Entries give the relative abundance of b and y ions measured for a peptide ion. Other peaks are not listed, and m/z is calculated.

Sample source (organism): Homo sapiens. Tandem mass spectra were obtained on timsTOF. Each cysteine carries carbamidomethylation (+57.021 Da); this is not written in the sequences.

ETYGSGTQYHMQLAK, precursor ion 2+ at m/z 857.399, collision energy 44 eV
<peaks>
394.161 519 <b3>
459.293 423 <y4>
590.333 711 <y5>
696.284 211 <b7>
727.392 999 <y6>
890.455 596 <y7>
1018.514 451 <y8>
1124.464 375 <b10>
1263.615 711 <y11>
</peaks>

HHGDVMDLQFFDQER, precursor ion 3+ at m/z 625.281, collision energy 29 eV
<peaks>
275.125 192 <b2>
339.145 394 <b6++>
347.661 626 <y5++>
396.658 525 <b7++>
421.196 494 <y6++>
432.220 464 <y3>
447.173 288 <b4>
453.200 308 <b8++>
517.230 373 <b9++>
546.242 434 <b5>
547.247 368 <y4>
590.764 616 <b10++>
677.282 757 <b6>
694.315 999 <y5>
792.309 565 <b7>
841.384 641 <y6>
905.393 626 <b8>
969.442 585 <y7>
1033.452 257 <b9>
1082.526 262 <y8>
1180.520 348 <b10>
1197.553 227 <y9>
</peaks>

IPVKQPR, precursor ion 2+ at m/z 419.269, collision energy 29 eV
<peaks>
211.144 298 <b2>
310.213 322 <b3>
400.230 145 <y3>
528.325 999 <y4>
566.366 212 <b5>
627.394 862 <y5>
724.446 390 <y6>
</peaks>

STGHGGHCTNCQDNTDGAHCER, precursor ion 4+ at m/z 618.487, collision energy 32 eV
<peaks>
336.648 654 <y5++>
422.672 518 <y7++>
585.214 661 <b11++>
601.251 841 <y4>
729.310 285 <y6>
731.775 999 <y12++>
844.337 218 <y7>
</peaks>

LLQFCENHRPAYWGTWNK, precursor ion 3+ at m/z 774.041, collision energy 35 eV
<peaks>
261.156 487 <y2>
355.234 513 <b3>
447.235 200 <y3>
548.283 842 <y4>
599.793 513 <b9++>
605.304 165 <y5>
639.823 782 <y10++>
765.373 712 <y12++>
791.376 469 <b6>
791.383 513 <y6>
829.895 530 <y13++>
909.910 999 <y14++>
937.444 573 <b15++>
954.447 530 <y7>
983.444 886 <y15++>
1030.483 608 <b16++>
1042.477 443 <b8>
1047.474 460 <y16++>
1104.016 791 <y17++>
1122.537 660 <y9>
</peaks>

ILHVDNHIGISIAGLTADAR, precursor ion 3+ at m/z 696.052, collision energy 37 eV
<peaks>
246.156 200 <y2>
361.183 173 <y3>
364.234 276 <b3>
415.219 257 <b7++>
432.220 100 <y4>
471.761 257 <b8++>
500.272 551 <b9++>
533.268 145 <y5>
556.814 145 <b10++>
578.330 206 <b5>
600.330 421 <b11++>
646.352 457 <y6>
656.872 260 <b12++>
692.373 291 <b6>
692.391 388 <b13++>
703.373 999 <y7>
720.902 242 <b14++>
774.410 733 <y8>
812.426 200 <y16++>
829.432 242 <b7>
861.960 136 <y17++>
887.495 366 <y9>
930.490 27 <y18++>
974.527 463 <y10>
987.032 279 <y19++>
999.537 79 <b9>
1087.611 154 <y11>
1112.621 197 <b10>
1144.632 227 <y12>
</peaks>